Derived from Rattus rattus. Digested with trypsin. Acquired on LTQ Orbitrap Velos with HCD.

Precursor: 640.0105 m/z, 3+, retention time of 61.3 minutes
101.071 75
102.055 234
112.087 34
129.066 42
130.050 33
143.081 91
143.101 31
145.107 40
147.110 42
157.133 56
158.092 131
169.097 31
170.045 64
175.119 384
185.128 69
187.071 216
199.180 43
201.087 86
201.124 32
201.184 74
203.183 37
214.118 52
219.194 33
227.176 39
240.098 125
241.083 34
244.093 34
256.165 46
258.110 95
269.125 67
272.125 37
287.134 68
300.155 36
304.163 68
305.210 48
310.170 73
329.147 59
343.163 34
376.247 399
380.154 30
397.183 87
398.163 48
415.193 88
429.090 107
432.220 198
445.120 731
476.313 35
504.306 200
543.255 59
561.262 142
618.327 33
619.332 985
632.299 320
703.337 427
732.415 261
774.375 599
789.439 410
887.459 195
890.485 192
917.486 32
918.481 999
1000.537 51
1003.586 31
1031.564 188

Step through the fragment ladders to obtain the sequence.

Precursor at m/z 640.0105 and 3+, hence neutral mass 1917.010 Da.

Starting from water plus a proton (19.018), the y series reads from the C-terminus:
y1 175.119: +156.101 = R
y2 304.163: +129.044 = E
y3 432.220: +128.057 = Q
y4 561.262: +129.042 = E
y5 632.299: +71.037 = A
y6 703.337: +71.038 = A
y7 774.375: +71.038 = A
y8 887.459: +113.084 = L/I
y9 1000.537: +113.078 = L/I
Intact peptide (MH+) less the final y ion: 917.48 = residues not identified by this step

b ladder as read from the N-terminus, with a proton (1.007) as the base:
b1 376.247: +375.240 = A with the terminal +304.21
b2 504.306: +128.059 = Q
b3 619.332: +115.026 = D
b4 732.415: +113.083 = L/I
b5 789.439: +57.024 = G
b6 918.481: +129.042 = E
b7 1031.564: +113.083 = L/I

Assigned peptide [iTRAQ8plex]-AQDLGELLAAAEQER, theoretical mass 1917.011 Da. Telling L from I takes more than these masses.

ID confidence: 99%
Assigned peaks: 175.119 is y1 +R, 304.163 is y2 +E, 432.220 is y3 +Q, 561.262 is y4 +E, 632.299 is y5 +A, 703.337 is y6 +A, 774.375 is y7 +A, 887.459 is y8 +L, 1000.537 is y9 +L, 376.247 is b1 +[iTRAQ8plex]-A, 504.306 is b2 +Q, 619.332 is b3 +D, 732.415 is b4 +L, 789.439 is b5 +G, 918.481 is b6 +E, 1031.564 is b7 +L, 158.092 is y1-NH3, 287.134 is y2-NH3, 415.193 is y3-NH3, 543.255 is y4-H2O, 272.125 is y4-H2O^2, 343.163 is y6-H2O^2, 476.313 is a2, 890.485 is a6, 143.081 is int. AA, 157.133 is int. LA-CO, 185.128 is int. LA, 187.071 is int. GE, 199.180 is int. LL-CO, 201.087 is int. AE, 214.118 is int. AAA, 227.176 is int. LL, 240.098 is int. EQ-H2O, 244.093 is int. QD, 256.165 is int. LAA, 258.110 is int. EQ, 300.155 is int. LGE, 329.147 is int. AEQ, 101.071 is imm(Q), 102.055 is imm(E), 112.087 is imm(R-NH3), 305.210 is whole tag